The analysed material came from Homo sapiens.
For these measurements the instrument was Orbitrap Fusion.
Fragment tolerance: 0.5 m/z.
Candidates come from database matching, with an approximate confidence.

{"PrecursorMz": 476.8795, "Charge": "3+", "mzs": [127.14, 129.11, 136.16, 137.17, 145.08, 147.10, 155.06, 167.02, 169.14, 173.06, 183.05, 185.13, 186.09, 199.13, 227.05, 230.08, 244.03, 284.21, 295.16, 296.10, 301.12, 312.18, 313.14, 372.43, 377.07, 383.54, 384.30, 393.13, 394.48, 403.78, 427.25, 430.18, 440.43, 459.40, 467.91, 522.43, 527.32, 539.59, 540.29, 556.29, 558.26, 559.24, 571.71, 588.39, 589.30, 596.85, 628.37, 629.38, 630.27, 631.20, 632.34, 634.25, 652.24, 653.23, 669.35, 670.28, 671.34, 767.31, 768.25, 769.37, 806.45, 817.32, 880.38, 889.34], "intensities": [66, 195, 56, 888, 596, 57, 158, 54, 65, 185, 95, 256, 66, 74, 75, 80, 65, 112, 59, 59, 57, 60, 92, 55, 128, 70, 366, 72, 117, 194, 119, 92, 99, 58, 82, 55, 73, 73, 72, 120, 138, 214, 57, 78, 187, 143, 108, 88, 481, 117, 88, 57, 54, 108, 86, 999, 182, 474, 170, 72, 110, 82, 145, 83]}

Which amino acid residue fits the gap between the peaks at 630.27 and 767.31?
Here the gap is 137.04, a match for histidine (H) with its residue mass of 137.06.

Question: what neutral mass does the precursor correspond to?
The neutral mass is 1427.617 Da, from (m/z − 1.00728) × 3.

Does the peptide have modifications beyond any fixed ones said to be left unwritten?
Yes, the peptide carries oxidation on M5 and a heavy SILAC label on R12.

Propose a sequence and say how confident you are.
TANDM[+15.9949]IHAENMR[+10.0083] (confident, 99%)

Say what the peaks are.
145.08 a(2)+
630.27 y(5)+
767.31 y(6)+
384.30 y(6)++
185.13 y(1)+
559.24 y(4)+
173.06 b(2)+
768.25 y(6)+ M+1
155.06 b(2)-H2O+
880.38 y(7)+
631.20 y(5)+ M+1
430.18 y(3)+
571.71 y(9)++

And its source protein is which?
Moesin (MSN, P26038), residues 539 to 550.

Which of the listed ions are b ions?
b2.

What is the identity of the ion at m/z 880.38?
The peak at m/z 880.38 comes from y(7)+, that is, the last 7 residues (IHAENMR), charge 1+.